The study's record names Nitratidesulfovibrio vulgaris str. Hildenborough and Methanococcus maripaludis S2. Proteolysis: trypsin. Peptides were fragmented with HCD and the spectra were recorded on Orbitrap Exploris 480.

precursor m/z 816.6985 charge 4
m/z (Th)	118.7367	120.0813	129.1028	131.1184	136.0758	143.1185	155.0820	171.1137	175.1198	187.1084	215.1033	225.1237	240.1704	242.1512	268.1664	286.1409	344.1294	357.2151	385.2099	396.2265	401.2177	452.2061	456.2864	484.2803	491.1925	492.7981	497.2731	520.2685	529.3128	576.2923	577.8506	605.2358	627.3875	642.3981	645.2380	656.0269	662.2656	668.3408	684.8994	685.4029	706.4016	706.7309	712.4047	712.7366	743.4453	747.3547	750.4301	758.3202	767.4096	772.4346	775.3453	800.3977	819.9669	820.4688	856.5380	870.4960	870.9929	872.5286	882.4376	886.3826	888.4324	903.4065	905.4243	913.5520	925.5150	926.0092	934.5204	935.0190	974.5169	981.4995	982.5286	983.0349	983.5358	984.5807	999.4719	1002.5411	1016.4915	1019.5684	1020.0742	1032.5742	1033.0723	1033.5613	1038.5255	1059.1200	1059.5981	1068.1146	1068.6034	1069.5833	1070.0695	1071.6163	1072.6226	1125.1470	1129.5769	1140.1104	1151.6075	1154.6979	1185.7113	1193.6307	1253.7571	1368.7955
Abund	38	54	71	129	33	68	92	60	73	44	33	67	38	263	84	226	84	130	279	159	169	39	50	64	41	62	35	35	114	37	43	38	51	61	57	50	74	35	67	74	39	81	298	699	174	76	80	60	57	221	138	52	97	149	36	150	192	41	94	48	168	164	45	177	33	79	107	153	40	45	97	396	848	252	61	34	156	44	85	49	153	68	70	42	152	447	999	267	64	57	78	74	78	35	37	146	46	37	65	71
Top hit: LQPMDFNGIIPGLQTGNVDVGIAGITIKPER
Match confidence: firm, 99%
Runners-up: none
PTMs: none; Molecular formula: C145H239N39O44S; Theoretical neutral mass: 3262.7384 Da; Bond coverage: 19 of 30; Protein match: Glutamine ABC transporter, periplasmic glutamine-binding protein (glnH, Q72FV6); Location: 67-97; Species: Nitratidesulfovibrio vulgaris; Precursor neutral mass: 3262.765 Da; Order not shown by the fragments: L1-Q2, P3-G8, G12-L13, G16-V18, G21-I22, P29-E30
Matched peaks: 120.08 = imm. F; 175.12 = y1; 225.12 = b2-NH3; 242.15 = b2; 268.17 = int(IPG); 344.13 = int(PMD); 396.23 = int(PGLQ); 401.22 = y3; 484.28 = y9-NH3^2+; 492.80 = y9^2+; 497.27 = int(PGLQT); 529.31 = y4; 577.85 = y11^2+; 627.39 = y12^2+; 642.40 = y5; 662.27 = int(PMDFNG); 684.90 = y13^2+; 685.40 = y13^2+ M+1; 712.40 = y21^3+; 712.74 = y21^3+ M+1; 743.45 = y6; 819.97 = y16^2+; 820.47 = y16^2+ M+1; 856.54 = y7; 870.50 = y17^2+; 870.99 = y17^2+ M+1; 886.38 = b8-NH3; 903.41 = b8; 913.55 = y8; 925.52 = y18-H2O^2+; 926.01 = y18-NH3^2+; 934.52 = y18^2+; 935.02 = y18^2+ M+1; 984.58 = y9; 999.47 = b9-NH3; 1016.49 = b9; 1019.57 = y20^2+; 1020.07 = y20^2+ M+1; 1059.60 = y21-NH3^2+; 1129.58 = b10; 1154.70 = y11; 1253.76 = y12; 1368.80 = y13
Further peaks fit a co-eluting peptide: VADVVPYLENYLSLVPGKDTVR (3+, m/z 816.45): 171.11 = b2; 286.14 = b3; 385.21 = b4; 772.43 = y7; 1071.62 = y10